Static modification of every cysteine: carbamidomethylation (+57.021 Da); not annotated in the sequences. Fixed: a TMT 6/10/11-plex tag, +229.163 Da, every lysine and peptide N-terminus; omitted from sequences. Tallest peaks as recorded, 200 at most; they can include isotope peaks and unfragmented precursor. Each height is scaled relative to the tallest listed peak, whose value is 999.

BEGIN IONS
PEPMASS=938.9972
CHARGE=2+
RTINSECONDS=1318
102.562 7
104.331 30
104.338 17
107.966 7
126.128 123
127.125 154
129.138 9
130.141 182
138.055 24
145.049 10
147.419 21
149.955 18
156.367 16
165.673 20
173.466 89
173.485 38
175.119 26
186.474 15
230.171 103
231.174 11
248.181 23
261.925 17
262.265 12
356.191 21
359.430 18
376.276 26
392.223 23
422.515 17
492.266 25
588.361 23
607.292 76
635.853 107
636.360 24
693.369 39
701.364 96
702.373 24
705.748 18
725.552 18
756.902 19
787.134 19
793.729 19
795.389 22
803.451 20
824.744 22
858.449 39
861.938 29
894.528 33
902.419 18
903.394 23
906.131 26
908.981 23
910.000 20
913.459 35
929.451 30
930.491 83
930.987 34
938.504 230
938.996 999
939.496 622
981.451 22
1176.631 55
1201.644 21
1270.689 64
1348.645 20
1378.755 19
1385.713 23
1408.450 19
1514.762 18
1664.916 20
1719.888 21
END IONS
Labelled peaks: reporter (126.128); reporter (127.125); reporter (129.138); reporter (130.141); y1 (175.119); cleaved tag (230.171); cleaved tag 13C (231.174); b2 (492.266); b3 (607.292); y8 2+ (635.853); y8 2+ 13C (636.360); y9 2+ (693.369); y5 (701.364); y5 13C (702.373); b9 2+ (795.389); precursor-NH3 2+ (930.491); precursor-NH3 2+ 13C (930.987); precursor 2+ (938.996); precursor 2+ 13C (939.496); b6 (1176.631); y8 (1270.689); y9 (1385.713)
Candidate: FDDKPDYSYLR, 95%
Formula: C81[13C]8H131N17[15N]2O25
Monoisotopic mass: 1875.9773 Da
Precursor error: +1.4 ppm
Matched intensity: 69%
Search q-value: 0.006
Measured neutral mass: 1875.980 Da
Residues whose order the peaks leave open: F1-D2, K4-D6, Y7-Y9

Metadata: Organism of origin: Chlamydomonas reinhardtii. Recorded for this sample: material: extracellular vesicles from culture medium. Proteolytic enzyme: trypsin. Instrument: Orbitrap Fusion; fragmentation: HCD.